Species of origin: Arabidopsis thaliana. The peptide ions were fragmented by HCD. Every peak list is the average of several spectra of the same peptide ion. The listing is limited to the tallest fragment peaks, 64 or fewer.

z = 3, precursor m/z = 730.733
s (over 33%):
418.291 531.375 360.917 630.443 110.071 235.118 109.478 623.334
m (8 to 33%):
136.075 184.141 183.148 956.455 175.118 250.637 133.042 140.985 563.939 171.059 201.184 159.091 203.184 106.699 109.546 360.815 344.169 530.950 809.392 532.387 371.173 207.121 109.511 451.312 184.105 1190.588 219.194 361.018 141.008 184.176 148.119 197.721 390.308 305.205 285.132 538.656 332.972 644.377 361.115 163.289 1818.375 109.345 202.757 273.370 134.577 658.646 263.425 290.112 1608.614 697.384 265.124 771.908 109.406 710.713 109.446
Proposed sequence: [+304.2054]-LIVPIC[+57.0215]PHFADYVWR (0.99)
Modified residues: an iTRAQ 8-plex tag on the N-terminus and carbamidomethylation on C6
Molecular formula: C98[13C]7H156N25[15N]O23S
Theoretical neutral mass: 2189.1763 Da
Residues whose order the peaks leave open: P4-C6, P7-H8, A10-D11, Y12-W14
Annotation:
  175.118 y1
  623.334 y4
  809.392 y6
  956.455 y7
  1190.588 y9
  418.291 b1
  531.375 b2
  630.443 b3
  344.169 y2-17
  390.308 a1
  371.173 PIC[+57.0215] internal
  110.071 Imm-H
  133.042 Imm-C(cam)
  136.075 Imm-Y
  159.091 Imm-W
  305.205 tag ion
  532.387 b2 13C